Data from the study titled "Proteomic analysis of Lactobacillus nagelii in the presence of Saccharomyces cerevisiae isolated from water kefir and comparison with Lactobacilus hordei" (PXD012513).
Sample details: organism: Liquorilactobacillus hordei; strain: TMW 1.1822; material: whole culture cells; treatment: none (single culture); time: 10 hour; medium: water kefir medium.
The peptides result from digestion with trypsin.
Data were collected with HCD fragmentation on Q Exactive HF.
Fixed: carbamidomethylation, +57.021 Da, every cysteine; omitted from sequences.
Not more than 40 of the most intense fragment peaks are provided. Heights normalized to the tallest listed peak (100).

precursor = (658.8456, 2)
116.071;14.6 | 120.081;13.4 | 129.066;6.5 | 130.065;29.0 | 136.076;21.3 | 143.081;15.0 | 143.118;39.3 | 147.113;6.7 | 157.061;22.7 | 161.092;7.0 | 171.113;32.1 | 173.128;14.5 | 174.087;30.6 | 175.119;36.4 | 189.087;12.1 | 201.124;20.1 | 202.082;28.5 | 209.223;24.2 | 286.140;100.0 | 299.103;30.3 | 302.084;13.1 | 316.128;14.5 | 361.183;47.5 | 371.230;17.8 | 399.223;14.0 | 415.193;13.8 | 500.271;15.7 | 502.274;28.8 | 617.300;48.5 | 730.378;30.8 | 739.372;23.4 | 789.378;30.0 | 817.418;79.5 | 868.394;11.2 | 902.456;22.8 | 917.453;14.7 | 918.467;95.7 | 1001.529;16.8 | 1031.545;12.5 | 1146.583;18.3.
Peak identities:
* 175.119 = y1
* 502.274 = y4
* 617.300 = y5
* 730.378 = y6
* 817.418 = y7
* 918.467 = y8
* 1031.545 = y9
* 1146.583 = y10
* 171.113 = b2
* 286.140 = b3
* 399.223 = b4
* 500.271 = b5
* 143.118 = a2
* 371.230 = a4
* 161.092 = int. TS-CO
* 173.128 = int. SL-CO
* 189.087 = int. TS
* 201.124 = int. SL
Candidate peptides:
- GLDLTSLDQQAR	99%
Molecular formula: C54H93N17O21 | Precursor error: +2.6 ppm | Share of listed intensity explained: 58% | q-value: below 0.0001 | From protein: L-lactate dehydrogenase (BSQ49_01840, A0A3Q8CS72) | Precursor neutral mass: 1315.677 Da | Order not shown by the fragments: G1-L2, Q9-A11